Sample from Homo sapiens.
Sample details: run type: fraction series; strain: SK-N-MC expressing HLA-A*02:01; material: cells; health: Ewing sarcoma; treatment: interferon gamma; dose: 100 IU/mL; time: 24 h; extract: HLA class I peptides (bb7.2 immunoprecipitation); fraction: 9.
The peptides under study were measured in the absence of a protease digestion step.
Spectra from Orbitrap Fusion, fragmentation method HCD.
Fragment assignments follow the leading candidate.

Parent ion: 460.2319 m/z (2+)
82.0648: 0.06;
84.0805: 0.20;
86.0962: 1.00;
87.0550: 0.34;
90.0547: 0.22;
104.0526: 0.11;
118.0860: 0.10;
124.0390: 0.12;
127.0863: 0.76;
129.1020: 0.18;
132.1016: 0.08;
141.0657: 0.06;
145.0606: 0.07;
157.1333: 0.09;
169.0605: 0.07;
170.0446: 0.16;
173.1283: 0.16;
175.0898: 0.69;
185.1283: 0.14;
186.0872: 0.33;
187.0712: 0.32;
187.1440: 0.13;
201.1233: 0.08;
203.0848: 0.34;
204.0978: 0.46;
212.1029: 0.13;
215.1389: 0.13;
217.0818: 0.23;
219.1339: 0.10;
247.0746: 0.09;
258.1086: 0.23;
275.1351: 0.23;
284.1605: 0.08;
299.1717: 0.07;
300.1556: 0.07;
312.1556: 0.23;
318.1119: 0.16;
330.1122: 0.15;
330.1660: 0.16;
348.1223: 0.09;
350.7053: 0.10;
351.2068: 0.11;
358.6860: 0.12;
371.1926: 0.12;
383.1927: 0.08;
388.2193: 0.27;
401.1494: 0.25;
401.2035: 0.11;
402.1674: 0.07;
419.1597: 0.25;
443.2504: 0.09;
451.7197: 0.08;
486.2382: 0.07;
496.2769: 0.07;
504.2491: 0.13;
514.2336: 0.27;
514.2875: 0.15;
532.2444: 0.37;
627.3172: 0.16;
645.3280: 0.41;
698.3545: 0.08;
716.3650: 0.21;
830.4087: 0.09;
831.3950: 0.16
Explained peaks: 90.05 [y1 +A], 204.10 [y2 +N], 275.14 [y3 +A], 388.22 [y4 +L], 203.08 [b2 +AM], 318.11 [b3 +D], 419.16 [b4 +T], 532.24 [b5 +I], 645.33 [b6 +L], 716.37 [b7 +A], 830.41 [b8 +N], 186.09 [y2-H2O], 187.07 [y2-NH3], 258.11 [y3-NH3], 371.19 [y4-NH3], 831.40 [y8-NH3], 401.15 [b4-H2O], 514.23 [b5-H2O], 627.32 [b6-H2O], 698.35 [b7-H2O], 175.09 [a2], 504.25 [a5], 451.72 [p-NH3++], 157.13 [internal-LA-CO], 185.13 [internal-LA], 187.14 [internal-TI-CO], 215.14 [internal-TI], 217.08 [internal-DT], 247.07 [internal-MD], 299.17 [internal-LAN], 312.16 [internal-DTI-H2O], 330.11 [internal-MDT-H2O], 330.17 [internal-DTI], 348.12 [internal-MDT], 443.25 [internal-DTIL], 86.10 [imm L/I], 87.06 [imm N], 104.05 [imm M]
Likeliest peptide: AMDTILANA
Reliability: 0.99
Not ruled out: none found
PTMs: none | Elemental formula: C38H66N10O14S | Calculated mass: 918.4481 Da | Precursor error: +1.3 ppm | Intensity explained: 73% | Cleavages seen: 7 of 8 | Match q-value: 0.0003 | Precursor neutral mass: 918.449 Da | Residues the ladder does not order: A1-M2